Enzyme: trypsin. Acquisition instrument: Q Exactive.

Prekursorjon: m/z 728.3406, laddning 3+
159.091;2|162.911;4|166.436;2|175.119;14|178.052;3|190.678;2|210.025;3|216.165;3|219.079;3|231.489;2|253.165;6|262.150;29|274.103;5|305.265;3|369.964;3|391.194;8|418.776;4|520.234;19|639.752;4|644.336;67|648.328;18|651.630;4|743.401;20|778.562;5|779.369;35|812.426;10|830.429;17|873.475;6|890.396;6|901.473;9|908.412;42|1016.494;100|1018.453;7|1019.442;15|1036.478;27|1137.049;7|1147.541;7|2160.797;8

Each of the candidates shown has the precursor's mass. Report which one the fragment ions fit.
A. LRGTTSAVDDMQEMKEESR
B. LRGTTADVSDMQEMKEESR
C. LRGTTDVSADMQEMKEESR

The answer is C.

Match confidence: 0.99
Peak assignments:
175.12	y1
253.17	b2-NH3
262.15	y2
274.10	int. SAD
391.19	y3
520.23	y4
644.34	b6
648.33	y5
743.40	b7
779.37	y6
812.43	b8-H2O
830.43	b8
873.48	a9
890.40	y7-H2O
901.47	b9
908.41	y7
1016.49	b10
1018.45	y8-H2O
1019.44	y8-NH3
1036.48	y8
1147.54	b11